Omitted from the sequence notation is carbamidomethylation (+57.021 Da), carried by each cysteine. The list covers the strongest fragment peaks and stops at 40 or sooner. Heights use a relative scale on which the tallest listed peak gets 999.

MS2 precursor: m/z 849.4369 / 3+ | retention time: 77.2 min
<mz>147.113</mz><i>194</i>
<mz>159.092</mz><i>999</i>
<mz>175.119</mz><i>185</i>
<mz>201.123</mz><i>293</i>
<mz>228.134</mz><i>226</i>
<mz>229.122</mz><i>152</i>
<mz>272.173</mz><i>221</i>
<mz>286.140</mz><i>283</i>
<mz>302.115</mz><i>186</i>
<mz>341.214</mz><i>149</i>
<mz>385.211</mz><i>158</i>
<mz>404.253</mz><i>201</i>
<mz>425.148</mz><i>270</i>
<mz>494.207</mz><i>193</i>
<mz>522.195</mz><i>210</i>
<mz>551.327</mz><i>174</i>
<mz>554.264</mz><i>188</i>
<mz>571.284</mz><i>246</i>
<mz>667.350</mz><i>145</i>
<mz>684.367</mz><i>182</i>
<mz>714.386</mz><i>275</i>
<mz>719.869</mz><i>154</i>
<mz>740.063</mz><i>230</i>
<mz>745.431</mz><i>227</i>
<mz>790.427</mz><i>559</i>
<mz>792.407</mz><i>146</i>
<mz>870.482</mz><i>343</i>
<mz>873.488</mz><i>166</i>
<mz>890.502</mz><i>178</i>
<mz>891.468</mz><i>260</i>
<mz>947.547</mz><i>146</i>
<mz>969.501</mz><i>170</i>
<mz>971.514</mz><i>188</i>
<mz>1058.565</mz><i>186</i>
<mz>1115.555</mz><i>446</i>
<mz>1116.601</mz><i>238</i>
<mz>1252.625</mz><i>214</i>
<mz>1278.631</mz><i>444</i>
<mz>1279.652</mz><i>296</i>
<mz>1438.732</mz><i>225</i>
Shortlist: {"ATNANVIAVDWIYGSTGVYFSAVK": 0.99}
PTMs: none
Elemental formula: C118H176N28O35
Matched intensity: 49%
Backbone bonds with an ion: 12 of 23
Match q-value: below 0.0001
Organism: Homo sapiens
Neutral mass: 2545.289 Da
Residues the ladder does not order: A1-V6, A8-D10, W11-I12, G17-V18, S21-V23
Peaks accounted for: 147.113 -> y(1) +K; 404.253 -> y(4) +SAV; 551.327 -> y(5) +F; 714.386 -> y(6) +Y; 870.482 -> y(8) +GV; 971.514 -> y(9) +T; 1058.565 -> y(10) +S; 1115.555 -> y(11) +G; 1278.631 -> y(12) +Y; 571.284 -> b(6); 684.367 -> b(7) +I; 969.501 -> b(10) +AVD; 554.264 -> b(6)-NH3; 667.350 -> b(7)-NH3; 286.140 -> internal-AVD; 302.115 -> internal-DW; 159.092 -> immonium W

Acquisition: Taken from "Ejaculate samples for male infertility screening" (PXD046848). The analysed material came from Homo sapiens. The sample: material: whole ejaculate; clinical group: healthy normozoospermic fertile. Digestion of the proteins employed trypsin. Spectra from Q Exactive HF.